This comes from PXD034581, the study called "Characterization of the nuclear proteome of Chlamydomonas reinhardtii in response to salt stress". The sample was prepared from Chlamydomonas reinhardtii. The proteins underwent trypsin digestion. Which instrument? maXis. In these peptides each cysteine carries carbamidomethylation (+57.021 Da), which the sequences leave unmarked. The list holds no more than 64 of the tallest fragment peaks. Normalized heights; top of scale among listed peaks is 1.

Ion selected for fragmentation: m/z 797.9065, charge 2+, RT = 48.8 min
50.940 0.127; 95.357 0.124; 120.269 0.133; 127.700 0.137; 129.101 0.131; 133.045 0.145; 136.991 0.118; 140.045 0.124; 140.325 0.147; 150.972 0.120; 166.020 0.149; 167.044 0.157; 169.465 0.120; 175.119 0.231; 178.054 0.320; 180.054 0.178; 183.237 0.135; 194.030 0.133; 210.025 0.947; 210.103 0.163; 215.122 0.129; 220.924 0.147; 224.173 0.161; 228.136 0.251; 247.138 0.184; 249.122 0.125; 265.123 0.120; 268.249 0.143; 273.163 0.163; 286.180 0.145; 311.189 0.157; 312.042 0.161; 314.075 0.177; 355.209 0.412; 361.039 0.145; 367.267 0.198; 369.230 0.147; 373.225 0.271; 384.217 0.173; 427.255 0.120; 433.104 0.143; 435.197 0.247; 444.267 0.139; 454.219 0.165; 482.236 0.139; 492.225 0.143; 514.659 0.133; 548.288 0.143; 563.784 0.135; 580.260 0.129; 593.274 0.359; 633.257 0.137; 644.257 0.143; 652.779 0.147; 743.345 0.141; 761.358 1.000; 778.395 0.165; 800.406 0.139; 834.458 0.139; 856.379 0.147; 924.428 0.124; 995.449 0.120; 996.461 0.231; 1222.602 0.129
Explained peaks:
y3 435.197
y4 492.225
y5 593.274
y7 761.358
y8 924.428
y9 995.449
y11 1222.602
b3 373.225
b7 834.458
y1-H2O 129.101
y7-H2O 743.345
b3-H2O 355.209
Ranking:
- MKLNIAYPATGCQK 99%
Mods: only the fixed ones | Precursor error: -1.4 ppm | Intensity explained: 27% | Source protein: 40S ribosomal protein S6 (CHLRE_09g400650v5, A8J1G8)